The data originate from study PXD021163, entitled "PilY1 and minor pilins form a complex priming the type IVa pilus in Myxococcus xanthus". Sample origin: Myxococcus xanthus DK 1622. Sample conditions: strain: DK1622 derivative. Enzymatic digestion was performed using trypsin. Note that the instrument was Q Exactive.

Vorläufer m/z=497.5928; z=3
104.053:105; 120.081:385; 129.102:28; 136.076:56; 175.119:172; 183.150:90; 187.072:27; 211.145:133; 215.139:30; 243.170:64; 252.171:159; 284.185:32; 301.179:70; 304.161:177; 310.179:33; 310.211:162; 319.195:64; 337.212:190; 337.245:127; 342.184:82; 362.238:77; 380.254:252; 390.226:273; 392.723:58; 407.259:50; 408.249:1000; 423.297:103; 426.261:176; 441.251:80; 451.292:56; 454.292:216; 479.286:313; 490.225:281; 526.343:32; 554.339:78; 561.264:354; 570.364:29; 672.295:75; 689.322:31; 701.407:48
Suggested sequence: MPLVLFTQAGEER, very high
PTMs: none
Elemental formula: C66H107N17O20S
Monoisotopic mass: 1489.7599 Da
Error: -2.2 ppm
Cleavages seen: 9 of 12
Source protein: Lipoprotein (MXAN_0822, Q1DE38)
Residues: 148-160
Precursor neutral mass: 1489.757 Da
Fragment matches: immonium M 104.053 | immonium F 120.081 | y1+ 175.119 | y2+ 304.161 | internal PLV 310.211 | b3+ 342.184 | internal PLVL 423.297 | b4+ 441.251 | y4+ 490.225 | a5+ 526.343 | b5+ 554.339 | y5+ 561.264 | internal PLVLF 570.364 | y6-NH3+ 672.295 | y6+ 689.322 | b6+ 701.407